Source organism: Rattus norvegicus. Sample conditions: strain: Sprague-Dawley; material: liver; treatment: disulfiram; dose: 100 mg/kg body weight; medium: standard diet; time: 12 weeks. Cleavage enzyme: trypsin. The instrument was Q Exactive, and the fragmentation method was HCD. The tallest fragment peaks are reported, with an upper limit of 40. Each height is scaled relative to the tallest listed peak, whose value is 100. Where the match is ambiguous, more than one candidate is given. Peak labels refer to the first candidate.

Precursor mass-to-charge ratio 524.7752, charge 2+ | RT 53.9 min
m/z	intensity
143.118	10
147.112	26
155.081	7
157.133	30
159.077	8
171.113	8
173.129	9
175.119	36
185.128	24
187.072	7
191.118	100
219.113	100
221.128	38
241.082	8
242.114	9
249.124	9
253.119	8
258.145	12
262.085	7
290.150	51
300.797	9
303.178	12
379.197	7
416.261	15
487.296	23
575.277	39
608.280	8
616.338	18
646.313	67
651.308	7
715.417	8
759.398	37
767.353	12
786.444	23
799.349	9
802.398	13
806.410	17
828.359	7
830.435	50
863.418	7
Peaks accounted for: y(1) (147.11); y(5) (575.28); y(7) (759.40); y(8) (830.44); b(2) (219.11); b(3) (290.15); a(2) (191.12); internal AI-CO (157.13); internal GE-CO (159.08); internal AI (185.13); internal GE (187.07)
Assignment: AFAAIGEQNK
P(correct): 0.80
Also possible: AFAIAGEQNK 0.05
Likely also present: IGGHGGEYGEEALQR/3 at m/z 524.92, with b(2) (171.11); y(1) (175.12); y(2) (303.18); y(3) (416.26); y(4) (487.30); b(7) (608.28); y(5) (616.34); y(7) (802.40); b(9) (828.36)